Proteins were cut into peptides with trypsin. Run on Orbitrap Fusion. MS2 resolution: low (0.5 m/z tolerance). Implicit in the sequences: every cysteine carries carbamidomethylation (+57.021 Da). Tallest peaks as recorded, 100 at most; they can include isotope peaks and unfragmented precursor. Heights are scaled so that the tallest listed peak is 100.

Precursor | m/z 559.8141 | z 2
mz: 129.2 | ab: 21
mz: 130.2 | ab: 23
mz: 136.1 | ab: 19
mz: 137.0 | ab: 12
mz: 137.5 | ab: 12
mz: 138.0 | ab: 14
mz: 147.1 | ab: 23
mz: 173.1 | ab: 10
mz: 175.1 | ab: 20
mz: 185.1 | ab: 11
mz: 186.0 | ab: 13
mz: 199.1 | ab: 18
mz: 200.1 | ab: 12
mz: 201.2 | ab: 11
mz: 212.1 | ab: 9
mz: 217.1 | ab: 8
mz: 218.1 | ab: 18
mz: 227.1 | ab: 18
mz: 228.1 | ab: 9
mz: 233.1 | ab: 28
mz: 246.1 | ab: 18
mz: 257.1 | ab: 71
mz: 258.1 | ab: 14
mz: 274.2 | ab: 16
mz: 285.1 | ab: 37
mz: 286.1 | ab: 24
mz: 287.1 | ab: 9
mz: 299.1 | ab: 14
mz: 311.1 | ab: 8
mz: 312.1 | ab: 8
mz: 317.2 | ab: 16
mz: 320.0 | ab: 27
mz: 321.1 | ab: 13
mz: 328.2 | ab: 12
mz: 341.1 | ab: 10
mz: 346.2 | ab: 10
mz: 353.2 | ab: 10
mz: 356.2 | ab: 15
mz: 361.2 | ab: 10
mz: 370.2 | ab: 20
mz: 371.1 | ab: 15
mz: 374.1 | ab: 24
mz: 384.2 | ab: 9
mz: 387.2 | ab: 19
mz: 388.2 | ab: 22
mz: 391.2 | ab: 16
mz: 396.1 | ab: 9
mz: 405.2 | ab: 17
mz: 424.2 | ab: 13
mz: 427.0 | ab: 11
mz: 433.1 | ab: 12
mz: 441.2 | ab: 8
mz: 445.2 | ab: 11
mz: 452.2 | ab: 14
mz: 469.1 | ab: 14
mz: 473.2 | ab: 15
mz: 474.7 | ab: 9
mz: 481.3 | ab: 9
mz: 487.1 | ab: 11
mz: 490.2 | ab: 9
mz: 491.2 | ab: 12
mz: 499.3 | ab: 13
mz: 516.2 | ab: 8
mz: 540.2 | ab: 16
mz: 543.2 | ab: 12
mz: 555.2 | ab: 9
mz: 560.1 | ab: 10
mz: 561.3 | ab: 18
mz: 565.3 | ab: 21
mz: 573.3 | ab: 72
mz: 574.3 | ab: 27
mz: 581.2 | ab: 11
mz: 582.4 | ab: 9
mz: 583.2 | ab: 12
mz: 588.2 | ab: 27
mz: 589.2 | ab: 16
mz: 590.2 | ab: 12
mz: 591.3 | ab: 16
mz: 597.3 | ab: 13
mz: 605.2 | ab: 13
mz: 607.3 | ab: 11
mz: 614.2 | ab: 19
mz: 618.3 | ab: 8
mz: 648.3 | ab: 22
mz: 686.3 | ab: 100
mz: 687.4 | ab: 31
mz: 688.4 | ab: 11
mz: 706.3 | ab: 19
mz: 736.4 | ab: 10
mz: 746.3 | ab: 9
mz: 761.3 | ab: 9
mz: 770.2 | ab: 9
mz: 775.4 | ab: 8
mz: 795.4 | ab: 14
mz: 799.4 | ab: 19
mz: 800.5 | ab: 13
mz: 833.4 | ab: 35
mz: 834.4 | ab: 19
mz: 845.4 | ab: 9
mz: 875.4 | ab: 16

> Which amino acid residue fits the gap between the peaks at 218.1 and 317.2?
The residue mass of valine (V) is 99.1, which matches the gap of 99.1.

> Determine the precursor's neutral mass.
It is 1117.614 Da, since (m/z − 1.00728) × 2 gives that value.

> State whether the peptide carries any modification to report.
No, nothing to report.

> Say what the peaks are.
147.1: y1+, 173.1: b2+, 218.1: y2+, 299.1: y3-H2O+, 317.2: y3+, 320.0: b3+, 370.2: y4-H2O+, 388.2: y4+, 405.2: a4+, 433.1: b4+, 516.2: y5+, 573.3: y6+, 574.3: y6+ isotope, 686.3: y7+, 687.4: y7+ isotope, 799.4: y8+

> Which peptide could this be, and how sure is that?
GDFILGQAVAK
How sure: very strong

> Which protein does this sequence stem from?
DegT/DnrJ/EryC1/StrS aminotransferase (Tery_2694, Q111E1), residues 32 to 42.

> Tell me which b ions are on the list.
b2, b3 and b4.